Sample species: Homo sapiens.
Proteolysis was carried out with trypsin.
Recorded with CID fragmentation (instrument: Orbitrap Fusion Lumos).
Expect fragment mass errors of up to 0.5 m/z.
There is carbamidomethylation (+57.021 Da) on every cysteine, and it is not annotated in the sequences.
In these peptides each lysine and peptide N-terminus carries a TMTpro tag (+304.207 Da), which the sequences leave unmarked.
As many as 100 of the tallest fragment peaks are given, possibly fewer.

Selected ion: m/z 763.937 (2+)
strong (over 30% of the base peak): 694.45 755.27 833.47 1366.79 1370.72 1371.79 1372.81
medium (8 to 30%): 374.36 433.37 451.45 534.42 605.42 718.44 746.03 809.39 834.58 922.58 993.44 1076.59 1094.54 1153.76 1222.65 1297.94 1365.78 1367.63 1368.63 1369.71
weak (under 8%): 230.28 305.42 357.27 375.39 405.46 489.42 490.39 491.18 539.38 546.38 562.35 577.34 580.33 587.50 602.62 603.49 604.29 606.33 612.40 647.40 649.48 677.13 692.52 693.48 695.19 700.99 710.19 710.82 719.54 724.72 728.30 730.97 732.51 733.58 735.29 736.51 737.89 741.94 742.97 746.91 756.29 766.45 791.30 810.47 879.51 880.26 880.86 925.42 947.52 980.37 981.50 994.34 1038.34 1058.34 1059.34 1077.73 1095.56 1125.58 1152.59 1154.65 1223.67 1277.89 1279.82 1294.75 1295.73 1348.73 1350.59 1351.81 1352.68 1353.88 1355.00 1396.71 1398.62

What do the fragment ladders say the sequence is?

The 2+ precursor at m/z 763.937 corresponds to a neutral mass of 1525.859 Da.

The y series is read from the C-terminus and starts from water plus a proton (19.018):
y1 451.45: +432.43 = K(+304.21)
y2 580.33: +128.88 = E
y3 694.45: +114.12 = N
y4 809.39: +114.94 = D
y5 922.58: +113.19 = L/I
y6 993.44: +70.86 = A
y7 1094.54: +101.10 = T
Gap between the last y ion and the whole peptide (MH+): 432.33 = Q with the terminal +304.21

With a proton (1.007) as the starting point, the b ladder from the N-terminus reads:
b2 534.42: +533.41 = possibly D + N, or Q + T, after taking off the terminal +304.21 (order not shown)
b3 605.42: +71.00 = A
b4 718.44: +113.02 = L/I
b5 833.47: +115.03 = D
b6 947.52: +114.05 = N
b7 1076.59: +129.07 = E
From the last b ion up to MH+ less water: 432.27 = K(+304.21)

The matched peptide reads QTALDNEK and has a calculated mass of 1525.860 Da. These steps cannot tell L from I.

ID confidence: almost certain
Assignments: 755.27 (precursor-H2O^2) | 694.45 (y3) | 833.47 (b5) | 1094.54 (y7) | 451.45 (y1) | 809.39 (y4) | 1076.59 (b7) | 922.58 (y5) | 718.44 (b4) | 433.37 (b1 or y1-H2O) | 605.42 (b3) | 534.42 (b2) | 993.44 (y6) | 834.58 (b5 isotope) | 947.52 (b6) | 580.33 (y2) | 1095.56 (y7 isotope) | 587.50 (b3-H2O) | 577.34 (a3) | 1077.73 (b7 isotope) | 562.35 (y2-H2O) | 606.33 (b3 isotope) | 810.47 (y4 isotope) | 719.54 (b4 isotope) | 994.34 (y6 isotope)